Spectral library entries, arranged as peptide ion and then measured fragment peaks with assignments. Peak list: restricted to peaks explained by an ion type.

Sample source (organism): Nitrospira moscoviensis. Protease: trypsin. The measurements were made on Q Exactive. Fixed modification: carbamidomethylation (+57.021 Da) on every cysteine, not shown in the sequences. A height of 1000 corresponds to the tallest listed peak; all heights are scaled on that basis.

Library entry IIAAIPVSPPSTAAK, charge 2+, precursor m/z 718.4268
129.102 <251> (y1-H2O); 147.112 <208> (y1); 199.179 <226> (a2); 227.175 <438> (b2)
256.165 <583> (int(IAA)); 298.212 <941> (b3); 341.252 <278> (a4); 369.250 <797> (b4)
671.365 <721> (y7); 758.398 <275> (y8); 954.522 <1000> (y10)
Probability: 99%